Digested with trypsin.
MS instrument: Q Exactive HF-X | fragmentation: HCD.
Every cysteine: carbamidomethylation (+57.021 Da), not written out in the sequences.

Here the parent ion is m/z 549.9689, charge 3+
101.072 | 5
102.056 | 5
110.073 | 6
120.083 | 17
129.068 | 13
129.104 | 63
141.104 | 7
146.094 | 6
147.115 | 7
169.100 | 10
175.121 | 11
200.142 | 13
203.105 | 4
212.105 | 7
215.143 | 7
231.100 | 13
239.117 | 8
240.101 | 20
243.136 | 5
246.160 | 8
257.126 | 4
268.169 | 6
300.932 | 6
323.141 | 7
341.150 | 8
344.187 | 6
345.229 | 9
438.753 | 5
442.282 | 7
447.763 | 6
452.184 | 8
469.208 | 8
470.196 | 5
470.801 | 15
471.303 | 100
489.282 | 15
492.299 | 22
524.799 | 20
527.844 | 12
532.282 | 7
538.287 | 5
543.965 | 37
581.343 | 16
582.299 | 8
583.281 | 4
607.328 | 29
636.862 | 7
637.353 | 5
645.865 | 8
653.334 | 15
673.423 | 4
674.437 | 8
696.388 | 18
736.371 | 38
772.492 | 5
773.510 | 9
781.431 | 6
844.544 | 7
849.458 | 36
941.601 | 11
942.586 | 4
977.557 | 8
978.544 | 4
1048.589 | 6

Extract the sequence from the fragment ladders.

Given a precursor m/z of 549.9689 and a charge of 3+, the neutral mass equals 1646.885 Da.

Start at 19.018 (water plus a proton) and follow the y series from the C-terminus:
y1 175.121: +156.103 = R
y2 246.160: +71.039 = A
y3 345.229: +99.069 = V
y4 492.299: +147.070 = F
y5 607.328: +115.029 = D
y6 736.371: +129.043 = E
y7 849.458: +113.087 = L/I
y8 977.557: +128.099 = K
y9 1048.589: +71.032 = A
Interval from the last y ion to the full peptide (MH+): 599.30 = residues not identified by this step

So far the sequence reads [599.30 Da]AKLEDFVAR, with masses in place of the unread parts. Each L may be isoleucine.

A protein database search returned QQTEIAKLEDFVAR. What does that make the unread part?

QQTEI weighs 599.291, for the gap of 599.30.
The whole peptide comes to 1646.863 Da, against 1646.885 measured.

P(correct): 99%
Assigned peaks:
y6 736.37
p-18^3+ 543.97
y7 849.46
y5 607.33
y4 492.30
b2-17 240.10
y9^2+ 524.80
y12^2+ 696.39
immonium F 120.08
y10^2+ 581.34
b6-18 653.33
y8^2+ 489.28
internal TE 231.10
internal AK 200.14
y1 175.12
y3 345.23
b3-17 341.15
b4-18 469.21
y2 246.16
b5-18 582.30
y11^2+ 645.87
b2-18 239.12
y8 977.56
y11-18^2+ 636.86
internal EI-28 215.14
b7-18 781.43
y9 1048.59
internal TEI 344.19
b8-18^2+ 447.76
b4-17 470.20
y11-17^2+ 637.35
immonium E 102.06
a1 101.07
internal EI 243.14
internal TE-28 203.11
b2 257.13
b5-17 583.28